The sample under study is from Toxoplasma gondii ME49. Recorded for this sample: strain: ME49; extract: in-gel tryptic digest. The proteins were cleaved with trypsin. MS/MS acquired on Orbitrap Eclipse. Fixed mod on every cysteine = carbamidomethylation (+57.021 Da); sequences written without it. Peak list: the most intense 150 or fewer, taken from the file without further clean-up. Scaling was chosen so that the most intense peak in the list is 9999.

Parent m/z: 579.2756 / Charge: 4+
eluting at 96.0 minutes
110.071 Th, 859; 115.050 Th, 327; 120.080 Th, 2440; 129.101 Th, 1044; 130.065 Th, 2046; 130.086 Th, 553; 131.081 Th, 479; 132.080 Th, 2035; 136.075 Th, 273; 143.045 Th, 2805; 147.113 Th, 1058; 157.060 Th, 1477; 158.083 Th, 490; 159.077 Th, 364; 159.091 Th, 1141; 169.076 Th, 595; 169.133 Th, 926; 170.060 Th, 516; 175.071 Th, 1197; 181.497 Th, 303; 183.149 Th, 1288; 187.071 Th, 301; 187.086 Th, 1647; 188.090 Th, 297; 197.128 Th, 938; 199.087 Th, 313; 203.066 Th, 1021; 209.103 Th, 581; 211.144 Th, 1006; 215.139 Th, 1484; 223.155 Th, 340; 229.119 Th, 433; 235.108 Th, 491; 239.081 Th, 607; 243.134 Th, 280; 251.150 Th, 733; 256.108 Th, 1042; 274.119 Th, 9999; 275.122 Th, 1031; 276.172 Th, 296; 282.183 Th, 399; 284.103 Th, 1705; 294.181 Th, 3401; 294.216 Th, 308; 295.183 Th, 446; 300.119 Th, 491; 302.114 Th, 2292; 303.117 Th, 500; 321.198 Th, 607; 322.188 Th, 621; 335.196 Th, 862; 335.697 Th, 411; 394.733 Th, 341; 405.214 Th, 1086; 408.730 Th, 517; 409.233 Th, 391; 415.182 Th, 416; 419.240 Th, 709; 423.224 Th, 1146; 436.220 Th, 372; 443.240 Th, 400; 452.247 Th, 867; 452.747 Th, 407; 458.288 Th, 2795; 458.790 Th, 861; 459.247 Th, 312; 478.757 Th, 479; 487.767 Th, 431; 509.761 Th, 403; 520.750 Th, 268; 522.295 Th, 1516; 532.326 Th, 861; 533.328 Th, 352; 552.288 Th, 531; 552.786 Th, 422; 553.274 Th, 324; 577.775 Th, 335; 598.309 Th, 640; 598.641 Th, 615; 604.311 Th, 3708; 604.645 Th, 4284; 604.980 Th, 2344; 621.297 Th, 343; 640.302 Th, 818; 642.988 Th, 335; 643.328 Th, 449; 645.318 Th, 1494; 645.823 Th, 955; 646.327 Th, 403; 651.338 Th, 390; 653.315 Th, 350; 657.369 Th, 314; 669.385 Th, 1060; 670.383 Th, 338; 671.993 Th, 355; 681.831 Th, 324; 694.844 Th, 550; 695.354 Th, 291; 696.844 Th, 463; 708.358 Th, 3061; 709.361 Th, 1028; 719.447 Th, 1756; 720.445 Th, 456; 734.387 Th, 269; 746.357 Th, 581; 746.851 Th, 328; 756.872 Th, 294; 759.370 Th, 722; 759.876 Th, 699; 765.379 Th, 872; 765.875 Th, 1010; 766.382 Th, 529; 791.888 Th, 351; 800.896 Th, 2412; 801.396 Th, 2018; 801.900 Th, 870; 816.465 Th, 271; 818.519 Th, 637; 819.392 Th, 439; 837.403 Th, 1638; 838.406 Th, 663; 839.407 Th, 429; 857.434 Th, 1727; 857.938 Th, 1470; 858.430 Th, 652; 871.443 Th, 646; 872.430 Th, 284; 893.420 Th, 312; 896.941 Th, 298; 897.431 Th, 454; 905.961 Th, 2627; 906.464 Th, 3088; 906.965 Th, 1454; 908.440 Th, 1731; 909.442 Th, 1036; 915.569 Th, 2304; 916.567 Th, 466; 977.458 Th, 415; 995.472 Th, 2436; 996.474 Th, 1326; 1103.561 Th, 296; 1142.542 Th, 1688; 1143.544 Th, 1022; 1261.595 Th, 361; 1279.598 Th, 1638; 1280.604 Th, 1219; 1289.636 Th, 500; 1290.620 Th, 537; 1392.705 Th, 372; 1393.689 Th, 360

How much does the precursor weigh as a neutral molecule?
Taking the proton mass 1.00728 off the m/z and then multiplying by 4 gives 2313.073 Da.

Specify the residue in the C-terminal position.
Lysine, symbol K.

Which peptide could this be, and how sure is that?
DWSDPLAHIHFSAEGEVEFK - very strong

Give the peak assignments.
ion	m/z
H immonium	110.071
F immonium	120.080
y1-H2O	129.101
y1-NH3	130.086
int(SA-CO)	131.081
y1	147.113
int(SA)	159.077
W immonium	159.091
int(SD-CO)	175.071
int(PL-CO)	183.149
int(EG)	187.071
int(SD)	203.066
int(AH)	209.103
int(PL)	211.144
int(HI-CO)	223.155
int(EV)	229.119
int(FS)	235.108
int(HI)	251.150
a2	274.119
a2 isotope	275.122
y2-H2O	276.172
int(PLA)	282.183
b2-H2O	284.103
y2	294.181
y2 isotope	295.183
int(SDP)	300.119
b2	302.114
b2 isotope	303.117
int(LAH)	322.188
y3-H2O	405.214
int(EGEV)	415.182
int(PLAH)	419.240
y3	423.224
int(AHIH)	459.247
y4	522.295
int(PLAHI)	532.326
int(PLAHI) isotope	533.328
y16+++	604.311
y16+++ isotope	604.645
y16+++ 2nd isotope	604.980
y11++	640.302
y5	651.338
int(PLAHIH)	669.385
int(PLAHIH) isotope	670.383
y12++	696.844
y6	708.358
y6 isotope	709.361
y13-NH3++	756.872
y13++	765.379
y13++ isotope	765.875
y13++ 2nd isotope	766.382
y14-H2O++	791.888
y14++	800.896
y14++ isotope	801.396
y14++ 2nd isotope	801.900
y7-H2O	819.392
y7	837.403
y7 isotope	838.406
y7 2nd isotope	839.407
y15++	857.434
y15++ isotope	857.938
y16++	905.961
y16++ isotope	906.464
y16++ 2nd isotope	906.965
y8	908.440
y8 isotope	909.442
y9-H2O	977.458
y9	995.472
y9 isotope	996.474
y10	1142.542
y10 isotope	1143.544
y11-H2O	1261.595
y11	1279.598
y11 isotope	1280.604

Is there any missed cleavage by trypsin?
No site was missed.